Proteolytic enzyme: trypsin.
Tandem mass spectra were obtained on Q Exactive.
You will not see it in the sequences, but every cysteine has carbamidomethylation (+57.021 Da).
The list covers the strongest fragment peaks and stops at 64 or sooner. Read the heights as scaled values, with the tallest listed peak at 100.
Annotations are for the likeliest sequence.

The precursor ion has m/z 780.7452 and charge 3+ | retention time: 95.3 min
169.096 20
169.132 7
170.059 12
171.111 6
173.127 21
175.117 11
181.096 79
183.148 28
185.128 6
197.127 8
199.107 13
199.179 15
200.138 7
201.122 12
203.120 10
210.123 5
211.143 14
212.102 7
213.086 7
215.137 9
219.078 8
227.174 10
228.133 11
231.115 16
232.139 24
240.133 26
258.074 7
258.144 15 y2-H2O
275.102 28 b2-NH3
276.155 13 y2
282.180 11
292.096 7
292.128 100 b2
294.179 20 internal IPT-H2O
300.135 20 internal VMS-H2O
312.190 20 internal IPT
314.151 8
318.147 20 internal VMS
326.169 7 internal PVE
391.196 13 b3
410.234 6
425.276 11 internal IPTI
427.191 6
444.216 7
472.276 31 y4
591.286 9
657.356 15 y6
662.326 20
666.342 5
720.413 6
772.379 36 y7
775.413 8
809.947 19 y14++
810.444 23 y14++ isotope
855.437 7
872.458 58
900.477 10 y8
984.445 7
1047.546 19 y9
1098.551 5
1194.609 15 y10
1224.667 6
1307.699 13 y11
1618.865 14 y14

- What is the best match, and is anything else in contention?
  YQVMSIPTILFFKN[+0.9840]GQPVEK - firm